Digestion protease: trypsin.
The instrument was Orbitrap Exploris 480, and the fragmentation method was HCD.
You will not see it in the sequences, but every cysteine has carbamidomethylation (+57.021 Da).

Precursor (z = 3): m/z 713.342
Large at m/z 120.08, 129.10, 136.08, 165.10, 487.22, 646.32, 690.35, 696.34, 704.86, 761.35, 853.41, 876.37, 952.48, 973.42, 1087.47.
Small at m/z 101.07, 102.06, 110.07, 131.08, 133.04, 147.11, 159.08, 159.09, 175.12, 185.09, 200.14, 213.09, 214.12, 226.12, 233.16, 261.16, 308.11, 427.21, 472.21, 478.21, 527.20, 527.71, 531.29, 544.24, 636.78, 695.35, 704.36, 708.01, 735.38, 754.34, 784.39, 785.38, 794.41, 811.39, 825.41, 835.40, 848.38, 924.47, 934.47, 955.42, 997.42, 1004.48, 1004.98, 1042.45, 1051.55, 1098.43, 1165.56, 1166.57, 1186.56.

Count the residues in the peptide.
Residue count: 19.

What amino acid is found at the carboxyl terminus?
Arginine [R].

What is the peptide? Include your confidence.
- VPAGTTYYVVNPDN(deam)DENLR - high, 99%

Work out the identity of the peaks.
102.06: imm(E), 131.08: internal GT-CO, 136.08: imm(Y), 159.08: internal GT, 175.12: y1, 185.09: internal PD-CO, 213.09: internal PD, 214.12: internal VN, 226.12: internal PAG, 478.21: y8-H2O++, 487.22: y8++, 531.29: y4, 544.24: y9++, 646.32: y5, 690.35: b7, 761.35: y6, 825.41: a8, 835.40: b8-H2O, 848.38: y14-NH3++, 853.41: b8, 876.37: y7, 934.47: b9-H2O, 952.48: b9, 955.42: y8-H2O, 973.42: y8, 1051.55: b10, 1087.47: y9

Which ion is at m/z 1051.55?
Ion b10 is the peak at m/z 1051.55: the first 10 residues (VPAGTTYYVV), charge 1+.